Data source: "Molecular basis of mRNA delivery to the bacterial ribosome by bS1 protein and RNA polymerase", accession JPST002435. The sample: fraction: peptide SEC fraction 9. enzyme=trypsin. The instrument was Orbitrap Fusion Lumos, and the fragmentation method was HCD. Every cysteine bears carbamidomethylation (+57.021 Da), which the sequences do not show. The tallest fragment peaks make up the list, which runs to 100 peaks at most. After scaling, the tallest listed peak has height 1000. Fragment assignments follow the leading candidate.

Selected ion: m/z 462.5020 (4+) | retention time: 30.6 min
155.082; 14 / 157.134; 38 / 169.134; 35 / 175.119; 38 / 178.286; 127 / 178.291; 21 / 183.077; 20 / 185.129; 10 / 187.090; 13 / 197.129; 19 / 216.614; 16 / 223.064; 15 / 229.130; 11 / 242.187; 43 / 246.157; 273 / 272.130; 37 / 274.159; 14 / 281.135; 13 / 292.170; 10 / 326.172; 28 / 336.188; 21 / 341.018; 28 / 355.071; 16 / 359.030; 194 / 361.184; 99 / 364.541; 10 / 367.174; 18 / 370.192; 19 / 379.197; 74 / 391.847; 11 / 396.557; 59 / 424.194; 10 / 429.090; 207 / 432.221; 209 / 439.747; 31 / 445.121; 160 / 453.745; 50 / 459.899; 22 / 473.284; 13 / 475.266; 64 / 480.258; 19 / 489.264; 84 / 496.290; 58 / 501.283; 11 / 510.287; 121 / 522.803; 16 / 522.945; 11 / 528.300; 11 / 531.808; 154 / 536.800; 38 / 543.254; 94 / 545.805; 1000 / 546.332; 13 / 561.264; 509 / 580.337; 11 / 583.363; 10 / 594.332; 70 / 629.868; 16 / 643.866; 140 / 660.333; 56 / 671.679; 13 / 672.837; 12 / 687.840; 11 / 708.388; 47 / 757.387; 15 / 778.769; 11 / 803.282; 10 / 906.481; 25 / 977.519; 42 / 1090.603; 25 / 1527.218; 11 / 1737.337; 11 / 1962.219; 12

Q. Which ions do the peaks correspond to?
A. b12^2 (545.805), y5 (561.264), y2 (246.157), y4 (432.221), b14^2 (643.866), b11^2 (510.287), y3 (361.184), y5-H2O (543.254), y7^2 (379.197), b13^2 (594.332), y14^3 (475.266), b13^3 (396.557), y6 (660.333), b10^2 (453.745), b15^2 (708.388), LA-CO internal (157.134), b12-H2O^2 (536.800), y1 (175.119), y5-H2O^2 (272.130), PV-CO internal (169.134), PVE internal (326.172), b10 (906.481), b12 (1090.603), y7-H2O^2 (370.192), PV internal (197.129), b4 (367.174), y4^2 (216.614), y7 (757.387), y5^2 (281.135), y2-NH3 (229.130), b11-H2O^2 (501.283), b5 (424.194), LA internal (185.129)

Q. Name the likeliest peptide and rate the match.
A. ASAHGKPSGILAPVEADAR
Confidence: 99%
Runners-up: none in contention

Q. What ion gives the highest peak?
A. m/z 545.805: b12^2, the first 12 residues (ASAHGKPSGILA), charge 2+.

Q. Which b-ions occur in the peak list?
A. b4, b5, b10, b11, b12, b13, b14 and b15.

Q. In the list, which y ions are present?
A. y1, y2, y3, y4, y5, y6, y7 and y14.

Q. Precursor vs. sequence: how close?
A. The calculated m/z comes out at 462.4997, for an error of +5.0 ppm.